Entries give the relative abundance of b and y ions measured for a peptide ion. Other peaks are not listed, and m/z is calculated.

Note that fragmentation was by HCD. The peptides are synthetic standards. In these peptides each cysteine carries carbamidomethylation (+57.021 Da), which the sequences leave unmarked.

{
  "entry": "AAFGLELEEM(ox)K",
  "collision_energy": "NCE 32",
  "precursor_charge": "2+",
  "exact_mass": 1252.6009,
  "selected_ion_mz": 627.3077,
  "Mz": [143.081, 147.113, 290.150, 294.148, 347.171, 423.191, 454.226, 460.255, 552.233, 556.271, 589.298, 591.789, 665.317, 702.382, 794.360, 907.444, 964.466, 1111.534, 1182.571],
  "ab": [41, 16, 15, 55, 35, 31, 8, 8, 53, 20, 5, 1, 81, 1, 90, 35, 100, 25, 2],
  "label": ["b_2", "y_1", "b_3", "y_2", "b_4", "y_3", "y_7++", "b_5", "y_4", "y_9++", "b_6", "y_10++", "y_5", "b_7", "y_6", "y_7", "y_8", "y_9", "y_10"]
}

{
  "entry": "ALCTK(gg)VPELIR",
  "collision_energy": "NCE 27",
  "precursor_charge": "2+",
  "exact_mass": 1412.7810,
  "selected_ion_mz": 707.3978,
  "Mz": [175.119, 185.128, 288.203, 345.159, 401.287, 446.207, 484.798, 535.322, 615.337, 627.382, 671.879, 688.345, 726.451, 787.413, 884.466, 968.589, 1013.508, 1069.636, 1229.667, 1239.677],
  "ab": [7, 6, 3, 15, 5, 4, 1, 9, 64, 100, 9, 14, 50, 34, 2, 26, 2, 31, 15, 5],
  "label": ["y_1", "b_2", "y_2", "b_3", "y_3", "b_4", "y_7++", "y_8++", "y_9++", "y_5", "y_10++", "b_5", "y_6", "b_6", "b_7", "y_7", "b_8", "y_8", "y_9", "b_10"]
}

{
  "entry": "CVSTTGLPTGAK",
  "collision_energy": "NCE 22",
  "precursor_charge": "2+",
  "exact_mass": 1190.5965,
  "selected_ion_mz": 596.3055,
  "Mz": [147.113, 260.106, 347.138, 448.186, 473.272, 549.234, 586.356, 643.377, 719.339, 744.425, 845.473, 932.505, 1031.573, 1045.498],
  "ab": [2, 52, 14, 3, 17, 3, 3, 19, 4, 16, 17, 100, 2, 1],
  "label": ["y_1", "b_2", "b_3", "b_4", "y_5", "b_5", "y_6", "y_7", "b_7", "y_8", "y_9", "y_10", "y_11", "b_11"]
}

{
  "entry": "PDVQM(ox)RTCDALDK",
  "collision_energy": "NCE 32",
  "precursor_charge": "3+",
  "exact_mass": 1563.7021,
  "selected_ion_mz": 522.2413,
  "Mz": [147.113, 213.087, 262.140, 312.155, 375.224, 440.214, 446.261, 560.232, 563.255, 595.750, 627.284, 652.292, 676.818, 709.806, 721.319, 734.332],
  "ab": [48, 72, 43, 17, 5, 2, 23, 40, 10, 27, 26, 4, 60, 20, 4, 100],
  "label": ["y_1", "b_2", "y_2", "b_3", "y_3", "b_4", "y_4", "b_9++", "y_9++", "b_10++", "y_10++", "b_11++", "y_11++", "b_12++", "y_6", "y_12++"]
}

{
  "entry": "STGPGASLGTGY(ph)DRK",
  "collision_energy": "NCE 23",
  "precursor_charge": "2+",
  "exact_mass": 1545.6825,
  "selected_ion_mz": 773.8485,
  "Mz": [303.214, 400.183, 418.241, 471.220, 558.252, 651.298, 661.271, 671.336, 679.809, 700.796, 718.292, 728.357, 730.332, 819.340, 829.405, 876.361, 989.445, 1076.477, 1147.514, 1244.483, 1358.610],
  "ab": [20, 1, 2, 8, 4, 46, 2, 10, 100, 5, 11, 2, 8, 8, 3, 32, 16, 26, 3, 11, 1],
  "label": ["y_2", "b_5", "y_3", "b_6", "b_7", "y_12++", "y_4", "b_8", "y_13++", "b_14++", "y_5", "b_9", "y_14++", "y_6", "b_10", "y_7", "y_8", "y_9", "y_10", "b_13", "y_13"]
}

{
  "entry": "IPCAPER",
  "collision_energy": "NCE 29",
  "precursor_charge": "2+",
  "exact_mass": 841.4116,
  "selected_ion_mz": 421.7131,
  "Mz": [175.119, 211.144, 316.645, 365.171, 371.175, 401.214, 472.251, 632.282, 729.335],
  "ab": [9, 2, 2, 100, 1, 11, 23, 43, 26],
  "label": ["y_1", "b_2", "y_5++", "y_6++", "b_3", "y_3", "y_4", "y_5", "y_6"]
}

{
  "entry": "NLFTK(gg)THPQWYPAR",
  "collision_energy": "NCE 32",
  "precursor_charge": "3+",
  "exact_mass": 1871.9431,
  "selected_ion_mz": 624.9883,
  "Mz": [175.119, 228.134, 343.209, 375.203, 459.235, 506.272, 527.765, 578.288, 692.352, 699.357, 749.881, 814.404, 820.410, 823.415, 879.957, 917.463, 1054.522, 1155.569, 1397.707],
  "ab": [13, 30, 23, 13, 26, 18, 10, 11, 25, 26, 71, 17, 9, 100, 5, 99, 21, 19, 2],
  "label": ["y_1", "b_2", "y_3", "b_3", "y_7++", "y_4", "y_8++", "y_9++", "y_5", "y_10++", "y_11++", "b_12++", "y_6", "y_12++", "y_13++", "y_7", "y_8", "y_9", "y_10"]
}

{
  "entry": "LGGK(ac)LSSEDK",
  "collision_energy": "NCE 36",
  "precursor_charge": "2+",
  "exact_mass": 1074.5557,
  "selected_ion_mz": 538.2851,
  "Mz": [147.113, 171.113, 228.134, 262.140, 391.182, 398.240, 424.722, 478.214, 481.743, 565.246, 678.330, 848.436, 905.457, 962.479],
  "ab": [15, 29, 35, 43, 10, 27, 7, 32, 2, 95, 100, 12, 36, 97],
  "label": ["y_1", "b_2", "b_3", "y_2", "y_3", "b_4", "y_7++", "y_4", "y_9++", "y_5", "y_6", "y_7", "y_8", "y_9"]
}

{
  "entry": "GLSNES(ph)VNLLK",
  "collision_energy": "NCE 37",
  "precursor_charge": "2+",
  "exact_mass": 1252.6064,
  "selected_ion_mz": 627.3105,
  "Mz": [147.113, 171.113, 258.145, 260.197, 373.281, 487.324, 501.230, 586.392, 753.391, 996.476, 1083.508],
  "ab": [96, 100, 22, 88, 43, 87, 6, 47, 22, 13, 16],
  "label": ["y_1", "b_2", "b_3", "y_2", "y_3", "y_4", "b_5", "y_5", "y_6", "y_8", "y_9"]
}

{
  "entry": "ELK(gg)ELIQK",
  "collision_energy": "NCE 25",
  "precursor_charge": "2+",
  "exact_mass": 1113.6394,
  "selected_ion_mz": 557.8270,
  "Mz": [147.113, 243.134, 275.171, 388.255, 436.764, 485.272, 493.306, 501.340, 630.382, 727.398, 840.483, 872.520, 968.541],
  "ab": [68, 33, 63, 31, 73, 39, 19, 28, 100, 10, 20, 64, 16],
  "label": ["y_1", "b_2", "y_2", "y_3", "y_6++", "b_3", "y_7++", "y_4", "y_5", "b_5", "b_6", "y_6", "b_7"]
}

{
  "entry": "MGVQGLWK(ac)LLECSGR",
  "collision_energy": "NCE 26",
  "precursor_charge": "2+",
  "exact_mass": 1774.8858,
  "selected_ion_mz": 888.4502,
  "Mz": [175.119, 189.069, 232.140, 288.138, 319.172, 416.196, 473.218, 479.203, 586.302, 595.803, 608.246, 721.330, 744.885, 772.381, 794.419, 822.930, 834.414, 942.487, 1004.519, 1055.571, 1168.655, 1190.599, 1297.697, 1303.683, 1360.704, 1488.763],
  "ab": [2, 12, 6, 15, 11, 16, 7, 32, 16, 3, 47, 51, 23, 13, 7, 2, 60, 17, 66, 12, 9, 100, 5, 19, 65, 11],
  "label": ["y_1", "b_2", "y_2", "b_3", "y_3", "b_4", "b_5", "y_4", "b_6", "y_9++", "y_5", "y_6", "y_12++", "b_7", "y_13++", "y_14++", "y_7", "b_8", "y_8", "b_9", "b_10", "y_9", "b_11", "y_10", "y_11", "y_12"]
}

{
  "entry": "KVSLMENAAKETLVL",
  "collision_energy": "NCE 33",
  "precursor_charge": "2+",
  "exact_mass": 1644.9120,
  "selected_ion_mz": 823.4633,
  "Mz": [132.102, 228.171, 231.170, 315.203, 428.287, 559.327, 601.316, 651.840, 688.370, 702.440, 708.382, 757.916, 773.477, 802.413, 873.450, 944.487, 958.557, 1072.582, 1087.599, 1201.625, 1302.672],
  "ab": [21, 63, 74, 32, 37, 37, 42, 68, 32, 11, 42, 21, 11, 32, 42, 100, 5, 21, 16, 16, 11],
  "label": ["y_1", "b_2", "y_2", "b_3", "b_4", "b_5", "b_11++", "b_12++", "b_6", "y_6", "b_13++", "b_14++", "y_7", "b_7", "b_8", "b_9", "y_9", "b_10", "y_10", "b_11", "b_12"]
}

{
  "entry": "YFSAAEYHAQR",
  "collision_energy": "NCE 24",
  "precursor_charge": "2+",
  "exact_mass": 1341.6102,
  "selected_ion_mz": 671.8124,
  "Mz": [175.119, 303.178, 311.139, 374.215, 398.171, 437.712, 469.208, 473.230, 511.274, 516.747, 540.245, 590.281, 669.288, 674.337, 803.379, 832.351, 874.417, 945.454, 969.410, 1032.486, 1040.447, 1168.506, 1179.554],
  "ab": [9, 9, 41, 22, 16, 6, 6, 12, 28, 100, 6, 38, 6, 41, 41, 3, 47, 25, 9, 91, 6, 3, 3],
  "label": ["y_1", "y_2", "b_2", "y_3", "b_3", "y_7++", "b_4", "y_8++", "y_4", "y_9++", "b_5", "y_10++", "b_6", "y_5", "y_6", "b_7", "y_7", "y_8", "b_8", "y_9", "b_9", "b_10", "y_10"]
}